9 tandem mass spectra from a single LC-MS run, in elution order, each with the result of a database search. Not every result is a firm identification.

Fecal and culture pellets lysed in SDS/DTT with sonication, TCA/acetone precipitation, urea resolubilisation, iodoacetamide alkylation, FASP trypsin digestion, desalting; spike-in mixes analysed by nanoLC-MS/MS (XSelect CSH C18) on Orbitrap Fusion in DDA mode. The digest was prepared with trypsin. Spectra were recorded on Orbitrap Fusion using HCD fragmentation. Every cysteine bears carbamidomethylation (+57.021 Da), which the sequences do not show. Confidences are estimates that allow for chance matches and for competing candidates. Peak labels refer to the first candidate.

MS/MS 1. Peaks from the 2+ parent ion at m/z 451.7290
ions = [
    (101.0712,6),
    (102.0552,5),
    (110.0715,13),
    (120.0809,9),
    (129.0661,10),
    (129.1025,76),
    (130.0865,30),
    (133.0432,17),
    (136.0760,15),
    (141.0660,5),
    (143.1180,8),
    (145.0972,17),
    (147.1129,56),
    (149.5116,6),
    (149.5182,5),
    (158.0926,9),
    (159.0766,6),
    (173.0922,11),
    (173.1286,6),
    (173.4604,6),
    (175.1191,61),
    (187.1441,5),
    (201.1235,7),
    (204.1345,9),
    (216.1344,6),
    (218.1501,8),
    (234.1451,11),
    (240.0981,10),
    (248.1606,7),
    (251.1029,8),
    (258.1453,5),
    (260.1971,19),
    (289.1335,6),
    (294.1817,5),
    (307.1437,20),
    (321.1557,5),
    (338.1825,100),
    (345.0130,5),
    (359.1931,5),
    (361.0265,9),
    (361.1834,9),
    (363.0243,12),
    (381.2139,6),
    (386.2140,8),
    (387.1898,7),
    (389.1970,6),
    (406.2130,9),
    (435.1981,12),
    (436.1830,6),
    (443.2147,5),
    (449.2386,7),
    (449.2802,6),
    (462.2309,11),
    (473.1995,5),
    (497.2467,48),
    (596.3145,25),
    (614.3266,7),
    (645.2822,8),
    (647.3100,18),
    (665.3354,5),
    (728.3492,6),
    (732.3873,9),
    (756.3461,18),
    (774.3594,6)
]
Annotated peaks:
147.1129	y1 +K
307.1437	y2 +C
406.2130	y3 +V
497.2467	b4
596.3145	b5 +V
756.3461	b6 +C
129.1025	y1-H2O
130.0865	y1-NH3
289.1335	y2-H2O
728.3492	a6
443.2147	parent-NH3 2+
101.0712	imm. Q
133.0432	imm. C(cam)
Putative peptide: RPQDVCK (confidence 0.30)
Observed mass: 901.443 Da

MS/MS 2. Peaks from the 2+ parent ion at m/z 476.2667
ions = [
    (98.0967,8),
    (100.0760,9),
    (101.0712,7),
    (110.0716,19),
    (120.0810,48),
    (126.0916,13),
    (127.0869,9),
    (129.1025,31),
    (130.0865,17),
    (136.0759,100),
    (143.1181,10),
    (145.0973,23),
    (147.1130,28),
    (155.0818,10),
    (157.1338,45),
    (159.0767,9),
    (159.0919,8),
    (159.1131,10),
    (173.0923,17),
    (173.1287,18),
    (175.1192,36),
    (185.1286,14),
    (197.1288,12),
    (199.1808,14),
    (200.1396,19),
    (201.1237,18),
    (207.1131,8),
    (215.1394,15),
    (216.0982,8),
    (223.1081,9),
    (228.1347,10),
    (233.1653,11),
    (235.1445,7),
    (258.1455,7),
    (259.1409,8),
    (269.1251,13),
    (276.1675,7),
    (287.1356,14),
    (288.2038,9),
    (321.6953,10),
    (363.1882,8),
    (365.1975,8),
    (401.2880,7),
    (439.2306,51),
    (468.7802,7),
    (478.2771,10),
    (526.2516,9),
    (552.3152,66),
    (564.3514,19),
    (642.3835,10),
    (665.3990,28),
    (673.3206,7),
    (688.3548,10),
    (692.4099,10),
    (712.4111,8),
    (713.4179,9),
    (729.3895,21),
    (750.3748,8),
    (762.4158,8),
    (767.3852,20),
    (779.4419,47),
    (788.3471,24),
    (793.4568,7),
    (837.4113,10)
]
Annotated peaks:
175.1192	y1 +R
276.1675	y2 +T
439.2306	y3 +Y
552.3152	y4 +L
665.3990	y5 +L
779.4419	y6 +N
173.0923	b2 +AT
287.1356	b3 +N
762.4158	y6-NH3
155.0818	b2-H2O
269.1251	b3-H2O
145.0973	a2
259.1409	a3
136.0759	imm. Y
Putative peptide: ATNLLYTR (confidence 0.95)
Modified residues: none
Formula: C42H70N12O13
Intensity explained: 39%
Observed mass: 950.519 Da
Order taken from the database: A1-T2

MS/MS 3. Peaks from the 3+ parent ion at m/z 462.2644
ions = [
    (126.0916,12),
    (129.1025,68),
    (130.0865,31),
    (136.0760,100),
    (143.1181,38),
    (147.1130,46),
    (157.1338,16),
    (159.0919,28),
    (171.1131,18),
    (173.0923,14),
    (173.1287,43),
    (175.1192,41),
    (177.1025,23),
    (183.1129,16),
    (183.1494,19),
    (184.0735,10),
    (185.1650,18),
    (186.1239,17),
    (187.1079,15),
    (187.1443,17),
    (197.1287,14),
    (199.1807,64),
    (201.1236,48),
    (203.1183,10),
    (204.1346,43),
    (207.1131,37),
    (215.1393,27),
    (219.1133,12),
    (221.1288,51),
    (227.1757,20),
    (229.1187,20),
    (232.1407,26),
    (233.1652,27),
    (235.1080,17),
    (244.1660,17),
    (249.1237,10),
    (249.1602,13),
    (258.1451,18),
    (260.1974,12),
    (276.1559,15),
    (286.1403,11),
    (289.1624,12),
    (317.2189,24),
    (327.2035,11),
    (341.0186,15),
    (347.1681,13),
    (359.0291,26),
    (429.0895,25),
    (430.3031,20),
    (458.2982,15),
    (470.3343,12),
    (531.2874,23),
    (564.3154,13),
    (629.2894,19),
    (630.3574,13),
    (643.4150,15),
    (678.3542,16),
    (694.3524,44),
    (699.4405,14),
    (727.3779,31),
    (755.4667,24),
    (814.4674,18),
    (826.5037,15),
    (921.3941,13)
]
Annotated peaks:
147.1130	y1 +K
204.1346	y2 +G
317.2189	y3 +I
430.3031	y4 +L
643.4150	y6 +NV
629.2894	b6
129.1025	y1-H2O
130.0865	y1-NH3
186.1239	y2-H2O
249.1237	b5-H2O 2+
187.1079	a2
Putative peptide: VDKDGNINVLIGK (confidence 0.90)
Modified residues: none
Formula: C60H105N17O20
Intensity explained: 20%
Observed mass: 1383.771 Da
Order taken from the database: V1-N6, N8-V9

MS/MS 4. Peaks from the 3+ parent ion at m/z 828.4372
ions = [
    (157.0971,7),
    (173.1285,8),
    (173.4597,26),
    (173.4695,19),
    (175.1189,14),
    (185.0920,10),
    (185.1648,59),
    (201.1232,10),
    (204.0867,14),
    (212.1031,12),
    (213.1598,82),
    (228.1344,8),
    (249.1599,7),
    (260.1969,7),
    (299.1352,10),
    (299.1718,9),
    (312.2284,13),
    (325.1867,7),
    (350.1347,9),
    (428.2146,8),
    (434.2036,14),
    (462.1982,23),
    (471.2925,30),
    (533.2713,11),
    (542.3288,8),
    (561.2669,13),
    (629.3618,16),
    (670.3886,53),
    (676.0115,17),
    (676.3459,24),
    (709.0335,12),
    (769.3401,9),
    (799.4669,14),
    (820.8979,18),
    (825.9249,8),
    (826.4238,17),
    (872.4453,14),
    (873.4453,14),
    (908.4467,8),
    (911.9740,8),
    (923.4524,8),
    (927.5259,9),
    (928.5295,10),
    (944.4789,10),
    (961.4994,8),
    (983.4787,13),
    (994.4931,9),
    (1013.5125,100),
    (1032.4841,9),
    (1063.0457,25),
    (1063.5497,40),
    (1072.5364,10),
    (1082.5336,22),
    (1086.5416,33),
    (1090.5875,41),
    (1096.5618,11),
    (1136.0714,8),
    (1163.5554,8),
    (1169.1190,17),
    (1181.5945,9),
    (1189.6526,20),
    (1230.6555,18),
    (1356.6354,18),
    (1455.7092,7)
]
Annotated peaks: no ion series assigned
Putative peptide: no confident match
Observed mass: 2482.290 Da

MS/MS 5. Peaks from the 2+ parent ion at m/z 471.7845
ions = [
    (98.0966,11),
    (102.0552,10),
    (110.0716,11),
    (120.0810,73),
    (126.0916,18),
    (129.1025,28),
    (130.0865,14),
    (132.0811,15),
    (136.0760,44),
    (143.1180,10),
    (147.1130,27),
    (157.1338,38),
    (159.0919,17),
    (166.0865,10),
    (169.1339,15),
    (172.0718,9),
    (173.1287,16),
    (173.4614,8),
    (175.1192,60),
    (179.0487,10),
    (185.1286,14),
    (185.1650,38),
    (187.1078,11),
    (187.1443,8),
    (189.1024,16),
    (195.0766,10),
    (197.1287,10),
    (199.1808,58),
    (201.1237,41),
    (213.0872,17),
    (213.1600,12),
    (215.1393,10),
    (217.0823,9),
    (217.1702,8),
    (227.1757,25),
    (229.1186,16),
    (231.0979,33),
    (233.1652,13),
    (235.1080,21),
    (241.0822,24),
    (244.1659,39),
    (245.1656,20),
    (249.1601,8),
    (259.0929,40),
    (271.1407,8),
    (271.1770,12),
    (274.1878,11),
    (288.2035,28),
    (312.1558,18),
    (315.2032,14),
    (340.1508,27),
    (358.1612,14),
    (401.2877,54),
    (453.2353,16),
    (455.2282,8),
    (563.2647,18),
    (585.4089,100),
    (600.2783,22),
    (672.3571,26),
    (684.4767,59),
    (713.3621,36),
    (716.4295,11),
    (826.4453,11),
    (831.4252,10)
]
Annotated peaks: no ion series assigned
Putative peptide: unknown
Observed mass: 941.554 Da

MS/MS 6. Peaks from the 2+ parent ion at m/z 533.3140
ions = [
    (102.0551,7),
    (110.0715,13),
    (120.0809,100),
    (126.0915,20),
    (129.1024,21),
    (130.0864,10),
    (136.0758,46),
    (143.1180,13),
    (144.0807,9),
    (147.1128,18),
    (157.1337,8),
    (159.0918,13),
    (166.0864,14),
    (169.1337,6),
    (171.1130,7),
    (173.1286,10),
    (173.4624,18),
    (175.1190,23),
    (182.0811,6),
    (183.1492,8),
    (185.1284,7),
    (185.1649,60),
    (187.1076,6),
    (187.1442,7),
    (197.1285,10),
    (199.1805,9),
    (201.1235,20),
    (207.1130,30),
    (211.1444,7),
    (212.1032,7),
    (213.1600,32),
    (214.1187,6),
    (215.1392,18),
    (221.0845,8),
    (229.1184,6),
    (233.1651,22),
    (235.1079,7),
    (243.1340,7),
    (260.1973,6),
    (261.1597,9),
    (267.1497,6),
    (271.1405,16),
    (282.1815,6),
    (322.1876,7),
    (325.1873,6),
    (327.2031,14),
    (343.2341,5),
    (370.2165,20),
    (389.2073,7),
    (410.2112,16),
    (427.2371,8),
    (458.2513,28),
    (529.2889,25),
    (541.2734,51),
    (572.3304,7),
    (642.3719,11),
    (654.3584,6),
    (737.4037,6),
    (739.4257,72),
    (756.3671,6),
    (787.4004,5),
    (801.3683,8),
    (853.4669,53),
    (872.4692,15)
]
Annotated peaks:
175.1190	y1 +R
458.2513	y3 +PW
529.2889	y4 +A
642.3719	y5 +L
739.4257	y6 +P
370.2165	y6 2+
853.4669	y7 +N
427.2371	y7 2+
213.1600	b2 +LV
327.2031	b3 +N
185.1649	a2
282.1815	PLA internal
325.1873	NPL internal
159.0918	imm. W
Putative peptide: LVNPLAPWR (confidence 0.95)
Modified residues: none
Formula: C51H80N14O11
Intensity explained: 35%
Observed mass: 1064.613 Da
Order taken from the database: L1-V2, P7-W8

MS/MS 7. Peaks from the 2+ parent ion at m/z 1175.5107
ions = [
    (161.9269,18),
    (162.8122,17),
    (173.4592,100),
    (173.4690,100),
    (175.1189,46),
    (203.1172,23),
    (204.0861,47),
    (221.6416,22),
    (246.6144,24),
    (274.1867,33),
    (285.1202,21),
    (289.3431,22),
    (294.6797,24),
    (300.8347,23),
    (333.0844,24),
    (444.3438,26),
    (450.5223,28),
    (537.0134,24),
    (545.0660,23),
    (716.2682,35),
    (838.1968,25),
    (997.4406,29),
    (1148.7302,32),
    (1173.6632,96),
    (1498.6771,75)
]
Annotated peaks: no ion series assigned
Putative peptide: no peptide assigned
Observed mass: 2349.007 Da

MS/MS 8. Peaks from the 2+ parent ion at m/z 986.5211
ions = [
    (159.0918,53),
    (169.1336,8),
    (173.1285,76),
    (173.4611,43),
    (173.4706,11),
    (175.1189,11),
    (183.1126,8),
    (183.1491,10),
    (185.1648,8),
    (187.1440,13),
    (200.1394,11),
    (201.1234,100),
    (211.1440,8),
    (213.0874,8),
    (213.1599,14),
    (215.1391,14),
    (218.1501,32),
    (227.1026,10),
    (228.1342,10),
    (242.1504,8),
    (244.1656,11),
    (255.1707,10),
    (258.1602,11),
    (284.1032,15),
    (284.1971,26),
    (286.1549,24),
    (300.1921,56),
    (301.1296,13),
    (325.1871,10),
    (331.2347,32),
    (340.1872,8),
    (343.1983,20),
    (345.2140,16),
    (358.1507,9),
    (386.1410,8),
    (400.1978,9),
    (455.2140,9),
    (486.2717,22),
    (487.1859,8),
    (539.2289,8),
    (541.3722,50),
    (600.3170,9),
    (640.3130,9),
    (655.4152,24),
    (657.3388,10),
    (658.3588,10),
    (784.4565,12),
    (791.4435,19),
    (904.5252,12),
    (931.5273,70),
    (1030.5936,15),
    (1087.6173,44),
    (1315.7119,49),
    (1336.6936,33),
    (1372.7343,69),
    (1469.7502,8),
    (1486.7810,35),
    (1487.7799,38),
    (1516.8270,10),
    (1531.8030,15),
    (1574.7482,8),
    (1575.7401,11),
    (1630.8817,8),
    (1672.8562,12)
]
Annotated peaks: no ion series assigned
Putative peptide: unidentified
Observed mass: 1971.028 Da

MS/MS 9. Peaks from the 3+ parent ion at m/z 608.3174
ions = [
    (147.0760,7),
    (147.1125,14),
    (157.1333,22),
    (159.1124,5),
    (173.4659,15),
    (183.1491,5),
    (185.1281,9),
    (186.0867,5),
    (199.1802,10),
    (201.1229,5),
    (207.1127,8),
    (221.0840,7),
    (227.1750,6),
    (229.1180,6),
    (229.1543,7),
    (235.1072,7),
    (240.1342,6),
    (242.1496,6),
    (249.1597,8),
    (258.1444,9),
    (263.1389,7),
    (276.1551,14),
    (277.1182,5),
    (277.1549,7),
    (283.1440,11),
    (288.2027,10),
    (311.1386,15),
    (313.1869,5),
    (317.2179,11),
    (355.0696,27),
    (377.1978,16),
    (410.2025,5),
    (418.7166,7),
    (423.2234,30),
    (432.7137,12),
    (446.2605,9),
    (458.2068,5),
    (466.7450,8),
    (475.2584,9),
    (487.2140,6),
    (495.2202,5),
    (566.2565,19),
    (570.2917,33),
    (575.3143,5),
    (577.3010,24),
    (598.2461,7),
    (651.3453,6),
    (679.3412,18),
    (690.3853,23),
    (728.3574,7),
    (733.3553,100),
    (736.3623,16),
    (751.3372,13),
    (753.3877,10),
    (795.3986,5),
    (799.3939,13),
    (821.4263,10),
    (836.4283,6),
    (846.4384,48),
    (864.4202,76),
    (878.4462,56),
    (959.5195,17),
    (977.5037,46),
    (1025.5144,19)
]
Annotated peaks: no ion series assigned
Putative peptide: no reliable match
Observed mass: 1821.930 Da